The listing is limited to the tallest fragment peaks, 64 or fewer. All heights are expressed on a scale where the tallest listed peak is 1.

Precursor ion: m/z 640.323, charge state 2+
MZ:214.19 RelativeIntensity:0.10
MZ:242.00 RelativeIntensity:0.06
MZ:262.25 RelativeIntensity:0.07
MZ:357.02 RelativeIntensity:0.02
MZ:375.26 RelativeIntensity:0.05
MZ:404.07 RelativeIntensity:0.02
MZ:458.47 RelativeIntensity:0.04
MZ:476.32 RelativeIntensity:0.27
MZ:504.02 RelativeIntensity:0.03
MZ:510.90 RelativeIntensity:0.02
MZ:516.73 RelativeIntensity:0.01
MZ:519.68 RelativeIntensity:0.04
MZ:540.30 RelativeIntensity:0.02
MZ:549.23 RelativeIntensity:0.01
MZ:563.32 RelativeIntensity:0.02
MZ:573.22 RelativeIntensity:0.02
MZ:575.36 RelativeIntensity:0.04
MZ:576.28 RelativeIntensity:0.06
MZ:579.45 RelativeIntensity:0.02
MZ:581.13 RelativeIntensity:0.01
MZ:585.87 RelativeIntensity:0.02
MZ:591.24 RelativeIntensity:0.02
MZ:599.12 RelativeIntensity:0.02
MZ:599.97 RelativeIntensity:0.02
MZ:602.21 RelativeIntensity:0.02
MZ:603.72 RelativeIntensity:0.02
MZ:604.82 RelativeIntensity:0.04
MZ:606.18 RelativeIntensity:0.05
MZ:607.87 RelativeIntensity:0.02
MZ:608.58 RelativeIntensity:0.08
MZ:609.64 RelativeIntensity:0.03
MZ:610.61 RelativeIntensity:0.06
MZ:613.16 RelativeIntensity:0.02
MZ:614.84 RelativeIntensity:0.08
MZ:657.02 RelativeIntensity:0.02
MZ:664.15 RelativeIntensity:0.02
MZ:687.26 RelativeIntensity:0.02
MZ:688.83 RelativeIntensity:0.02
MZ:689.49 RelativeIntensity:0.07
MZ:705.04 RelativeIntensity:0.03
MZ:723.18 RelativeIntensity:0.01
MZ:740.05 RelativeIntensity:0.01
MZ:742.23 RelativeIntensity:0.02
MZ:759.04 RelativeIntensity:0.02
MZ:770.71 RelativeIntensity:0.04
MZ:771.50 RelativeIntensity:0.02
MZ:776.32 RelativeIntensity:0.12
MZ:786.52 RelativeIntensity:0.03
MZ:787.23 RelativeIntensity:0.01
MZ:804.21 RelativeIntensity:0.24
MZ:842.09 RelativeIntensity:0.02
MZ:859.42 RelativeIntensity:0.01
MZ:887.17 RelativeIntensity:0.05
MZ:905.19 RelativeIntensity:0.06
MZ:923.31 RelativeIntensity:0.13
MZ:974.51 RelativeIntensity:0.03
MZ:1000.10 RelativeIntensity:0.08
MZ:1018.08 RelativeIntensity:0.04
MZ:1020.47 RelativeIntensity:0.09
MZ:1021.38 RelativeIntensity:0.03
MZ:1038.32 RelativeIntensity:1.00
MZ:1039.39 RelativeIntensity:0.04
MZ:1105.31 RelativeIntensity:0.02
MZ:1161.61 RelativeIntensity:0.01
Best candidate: (+57.02)-AIDM(+15.99)SNVTLSR, 0.55; alternatively another sequence or form, 0.45
Peak labels:
262.25  y2 +SR
375.26  y3 +L
476.32  y4 +T
575.36  y5 +V
776.32  y7 +SN
923.31  y8 +M(+15.99)
1038.32  y9 +D
519.68  y9^2
576.28  y10^2 +I
242.00  b2 +(+57.02)-AI
504.02  b4 +DM(+15.99)
705.04  b6 +SN
804.21  b7 +V
1105.31  b10 +TLS
1020.47  y9-H2O
573.22  b5-H2O
887.17  b8-H2O
214.19  a2
1039.39  y9 isotope

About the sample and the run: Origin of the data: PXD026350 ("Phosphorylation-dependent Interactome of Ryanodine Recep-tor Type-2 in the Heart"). The sample was sourced from Mus musculus. Sample details: material: heart ventricle lysate. Protein digestion was performed with trypsin. Mass spectrometer LTQ Orbitrap Discovery, fragmentation CID. Low-resolution MS/MS; allow 0.5 m/z on fragment masses.